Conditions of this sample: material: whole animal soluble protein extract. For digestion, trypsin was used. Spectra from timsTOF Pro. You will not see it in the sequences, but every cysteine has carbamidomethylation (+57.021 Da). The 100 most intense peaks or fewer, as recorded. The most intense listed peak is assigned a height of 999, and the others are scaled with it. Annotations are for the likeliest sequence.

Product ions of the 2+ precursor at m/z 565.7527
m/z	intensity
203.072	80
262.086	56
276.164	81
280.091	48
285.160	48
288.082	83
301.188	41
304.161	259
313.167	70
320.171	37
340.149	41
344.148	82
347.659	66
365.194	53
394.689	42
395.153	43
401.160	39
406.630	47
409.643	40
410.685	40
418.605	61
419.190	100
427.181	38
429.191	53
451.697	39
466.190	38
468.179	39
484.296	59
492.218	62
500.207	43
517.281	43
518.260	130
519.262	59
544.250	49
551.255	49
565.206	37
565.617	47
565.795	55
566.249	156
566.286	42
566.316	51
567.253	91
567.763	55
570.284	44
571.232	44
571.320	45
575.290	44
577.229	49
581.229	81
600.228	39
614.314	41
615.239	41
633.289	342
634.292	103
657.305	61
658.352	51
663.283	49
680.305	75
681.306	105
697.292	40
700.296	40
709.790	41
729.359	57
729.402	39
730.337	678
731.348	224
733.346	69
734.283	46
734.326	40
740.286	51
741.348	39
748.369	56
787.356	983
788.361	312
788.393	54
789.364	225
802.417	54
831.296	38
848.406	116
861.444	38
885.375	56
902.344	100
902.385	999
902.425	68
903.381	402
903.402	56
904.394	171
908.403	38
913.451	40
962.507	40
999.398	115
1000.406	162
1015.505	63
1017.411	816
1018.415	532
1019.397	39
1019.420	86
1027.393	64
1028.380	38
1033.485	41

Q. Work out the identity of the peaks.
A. 304.161: y2, 419.190: y3, 518.260: y4, 633.289: y5, 730.337: y6, 787.356: y7, 902.385: y8, 451.697: y8 2+, 1017.411: y9, 344.148: b3, 401.160: b4, 885.375: y8-NH3, 999.398: y9-H2O, 500.207: y9-H2O 2+, 288.082: int DDG, 427.181: int PDVD, 519.262: y4 isotope, 634.292: y5 isotope, 788.361: y7 isotope, 789.364: y7 2nd isotope, 903.381: y8 isotope, 1018.415: y9 isotope, 1019.420: y9 2nd isotope

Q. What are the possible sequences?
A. IDDGPDVDER
Confidence: near certain